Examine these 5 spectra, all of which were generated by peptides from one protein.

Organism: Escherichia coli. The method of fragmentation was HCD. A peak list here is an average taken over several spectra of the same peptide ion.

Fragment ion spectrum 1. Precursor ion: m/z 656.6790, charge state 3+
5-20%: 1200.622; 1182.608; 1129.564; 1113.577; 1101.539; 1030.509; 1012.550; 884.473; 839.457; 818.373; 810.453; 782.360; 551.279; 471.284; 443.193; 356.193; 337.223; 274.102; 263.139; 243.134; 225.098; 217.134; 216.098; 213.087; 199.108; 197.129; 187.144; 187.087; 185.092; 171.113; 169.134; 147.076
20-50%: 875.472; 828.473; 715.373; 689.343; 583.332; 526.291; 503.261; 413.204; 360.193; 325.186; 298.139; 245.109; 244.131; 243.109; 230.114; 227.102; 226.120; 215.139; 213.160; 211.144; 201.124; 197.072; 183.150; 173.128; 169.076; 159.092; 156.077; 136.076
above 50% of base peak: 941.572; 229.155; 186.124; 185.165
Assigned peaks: 185.165 = a(2) | 156.077 = y(1) | 243.109 = y(2) | 213.160 = b(2) | 503.261 = y(4) | 689.343 = y(5) | 159.092 = W immonium | 818.373 = y(6) | 356.193 = y(3) | 839.457 = b(8) | 1129.564 = y(9) | 225.098 = y(2)-H2O
Shortlist:
1. VLGKPQTDPTLEWFLSH (confident)

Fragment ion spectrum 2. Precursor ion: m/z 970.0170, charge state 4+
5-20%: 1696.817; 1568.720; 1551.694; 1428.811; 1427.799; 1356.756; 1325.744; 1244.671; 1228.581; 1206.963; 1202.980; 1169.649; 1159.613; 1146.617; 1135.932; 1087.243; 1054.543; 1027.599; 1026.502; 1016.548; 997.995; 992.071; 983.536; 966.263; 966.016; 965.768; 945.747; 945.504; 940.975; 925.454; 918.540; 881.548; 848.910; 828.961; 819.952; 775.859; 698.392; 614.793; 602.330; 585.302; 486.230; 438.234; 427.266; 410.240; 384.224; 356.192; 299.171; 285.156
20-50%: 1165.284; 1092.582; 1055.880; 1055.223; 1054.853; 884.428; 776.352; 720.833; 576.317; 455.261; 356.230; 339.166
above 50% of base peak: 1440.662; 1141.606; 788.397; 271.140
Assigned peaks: 1440.662 = y(13) | 788.397 = y(7) | 271.140 = b(3) | 1141.606 = y(31)³⁺ | 1165.284 = y(32)³⁺ | 356.230 = a(4) | 1092.582 = y(30)³⁺ | 576.317 = y(5) | 455.261 = b(5) | 720.833 = y(13)²⁺ | 776.352 = y(14)-NH3²⁺ | 884.428 = y(16)²⁺ | 384.224 = b(4) | 997.995 = y(18)²⁺ | 438.234 = b(5)-NH3 | 848.910 = y(15)²⁺ | 966.263 = p-NH3⁴⁺ 13C2 | 966.016 = p-NH3⁴⁺ 13C | 1054.543 = y(19)²⁺ | 356.192 = internal GNLA | 1551.694 = y(14)-NH3 | 925.454 = y(8) | 1228.581 = y(11) | 285.156 = internal GNL | 585.302 = b(6)-NH3 | 1568.720 = y(14) | 427.266 = a(5) | 819.952 = b(16)-H2O²⁺ | 1356.756 = b(13) | 1016.548 = y(28)³⁺ | 602.330 = b(6) | 828.961 = b(16)²⁺ | 698.392 = b(7)-NH3 | 1026.502 = y(9) | 614.793 = y(11)²⁺ | 965.768 = p-NH3⁴⁺ | 775.859 = y(14)-H2O²⁺ | 1696.817 = y(15) | 940.975 = y(17)²⁺ | 1428.811 = b(14) 13C | 299.171 = internal NLA | 1427.799 = b(14) | 1202.980 = y(33)³⁺
Shortlist:
1. VGNLAFLDVTGRIAQTLLNLAKQPDAMTHPDGMQIK (confident)

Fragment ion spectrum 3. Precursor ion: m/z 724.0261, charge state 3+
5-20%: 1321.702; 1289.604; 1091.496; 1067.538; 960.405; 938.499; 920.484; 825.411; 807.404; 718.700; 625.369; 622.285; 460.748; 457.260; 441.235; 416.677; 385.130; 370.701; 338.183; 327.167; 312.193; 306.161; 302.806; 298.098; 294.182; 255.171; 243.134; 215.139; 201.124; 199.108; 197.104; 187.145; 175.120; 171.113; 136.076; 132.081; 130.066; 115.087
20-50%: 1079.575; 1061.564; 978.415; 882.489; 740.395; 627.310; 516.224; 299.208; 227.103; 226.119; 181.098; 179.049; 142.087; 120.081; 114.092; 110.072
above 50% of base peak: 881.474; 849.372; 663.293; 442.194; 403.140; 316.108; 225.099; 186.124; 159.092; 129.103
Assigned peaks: 159.092 = W immonium | 316.108 = y(2) | 403.140 = y(3) | 186.124 = internal GK | 225.099 = internal SH | 849.372 = y(6) | 442.194 = internal PQTD | 881.474 = b(8) | 663.293 = y(5) | 110.072 = H immonium | 516.224 = y(4) | 114.092 = a(1) | 120.081 = F immonium | 978.415 = y(7) | 1061.564 = b(10)-H2O | 627.310 = internal PTLEW | 299.208 = internal LGK | 142.087 = b(1) | 179.049 = y(1) | 226.119 = internal PQ | 181.098 = internal PT-H2O | 882.489 = b(8) 13C | 1079.575 = b(10) | 199.108 = internal PT | 255.171 = b(2) | 171.113 = internal LG | 1289.604 = y(10) | 1091.496 = y(8) | 1321.702 = b(12) | 215.139 = internal TL | 243.134 = internal LE | 312.193 = b(3) | 201.124 = internal LS | 294.182 = b(3)-H2O | 441.235 = internal PTLE | 187.145 = internal TL-CO | 298.098 = y(2)-H2O | 385.130 = y(3)-H2O | 960.405 = y(7)-H2O | 327.167 = internal PQT | 338.183 = internal LSH | 197.104 = internal SH-CO
Shortlist:
1. (+42.01)-VLGKPQTDPTLEWFLSHC(+57.02) (confident)

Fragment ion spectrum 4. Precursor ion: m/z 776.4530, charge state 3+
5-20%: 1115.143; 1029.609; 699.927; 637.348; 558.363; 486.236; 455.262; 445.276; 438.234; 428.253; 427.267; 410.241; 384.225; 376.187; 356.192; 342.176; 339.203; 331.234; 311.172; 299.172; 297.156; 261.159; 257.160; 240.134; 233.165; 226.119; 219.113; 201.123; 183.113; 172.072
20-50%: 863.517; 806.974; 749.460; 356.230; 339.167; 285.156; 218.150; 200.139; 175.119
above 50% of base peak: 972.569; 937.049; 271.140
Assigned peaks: 271.140 = b(3) | 972.569 = y(18)²⁺ | 937.049 = y(17)²⁺ | 863.517 = y(16)²⁺ | 806.974 = y(15)²⁺ | 356.230 = a(4) | 218.150 = y(2) | 200.139 = y(2)-H2O | 749.460 = y(14)²⁺ | 285.156 = internal GNL | 445.276 = y(4) | 331.234 = y(3) | 356.192 = internal GNLA | 384.225 = b(4) | 172.072 = internal GN | 438.234 = b(5)-NH3 | 455.262 = b(5) | 299.172 = internal NLA | 427.267 = y(4)-H2O | 699.927 = y(13)²⁺ | 201.123 = y(2)-NH3 | 558.363 = y(5) | 219.113 = internal AF | 376.187 = internal FLD | 428.253 = y(4)-NH3 | 233.165 = internal FL-CO | 261.159 = internal FL
Shortlist:
1. VGNLAFLDVTGRIAQTLLNLAK (confident)

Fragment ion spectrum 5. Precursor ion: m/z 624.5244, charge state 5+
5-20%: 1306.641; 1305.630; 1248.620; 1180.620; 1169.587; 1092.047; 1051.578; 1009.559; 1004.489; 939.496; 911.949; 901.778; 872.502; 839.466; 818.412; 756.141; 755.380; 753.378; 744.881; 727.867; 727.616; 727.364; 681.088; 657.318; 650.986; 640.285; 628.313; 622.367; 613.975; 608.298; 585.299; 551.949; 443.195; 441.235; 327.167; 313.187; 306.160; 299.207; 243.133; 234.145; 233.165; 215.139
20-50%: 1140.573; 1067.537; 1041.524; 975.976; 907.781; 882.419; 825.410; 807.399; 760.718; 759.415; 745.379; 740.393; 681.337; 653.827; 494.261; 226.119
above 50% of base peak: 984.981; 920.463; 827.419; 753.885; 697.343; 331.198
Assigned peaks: 827.419 = y(13)²⁺ | 920.463 = y(14)²⁺ | 331.198 = y(3) | 753.885 = y(12)²⁺ | 697.343 = y(11)²⁺ | 984.981 = y(15)²⁺ | 494.261 = y(4) | 759.415 = y(6) | 745.379 = y(12)-NH3²⁺ | 226.119 = internal PQ | 1041.524 = y(16)²⁺ | 653.827 = y(10)²⁺ | 907.781 = y(22)³⁺ | 1140.573 = y(18)²⁺ | 760.718 = y(18)³⁺ | 975.976 = y(15)-H2O²⁺ | 839.466 = b(8) | 613.975 = y(14)³⁺ | 1248.620 = y(20)²⁺ | 313.187 = y(3)-H2O | 1169.587 = y(9) | 234.145 = y(2) | 911.949 = y(14)-NH3²⁺ | 818.412 = y(13)-H2O²⁺ | 1306.641 = y(10) | 1009.559 = y(8) | 744.881 = y(12)-H2O²⁺ | 215.139 = internal TL | 441.235 = internal PTLE | 585.299 = y(9)²⁺ | 551.949 = y(13)³⁺ | 1092.047 = y(17)²⁺ | 872.502 = y(7) | 327.167 = internal PQT | 640.285 = internal PQTDPT | 243.133 = internal LE | 299.207 = internal LGK
Shortlist:
1. VLGKPQTDPTLEWFLSHC(+57.02)HIHKYPSK (confident)

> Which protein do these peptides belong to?
DNA-binding transcriptional dual regulator CRP (crp, P0ACJ8).

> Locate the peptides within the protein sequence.
VLGKPQTDPTLEWFLSH (2-18), VLGKPQTDPTLEWFLSHC (2-19), VLGKPQTDPTLEWFLSHCHIHKYPSK (2-27), VGNLAFLDVTGRIAQTLLNLAK (132-153), VGNLAFLDVTGRIAQTLLNLAKQPDAMTHPDGMQIK (132-167).

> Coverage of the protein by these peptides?
The peptides cover 62 of the 210 residues, i.e. 30%.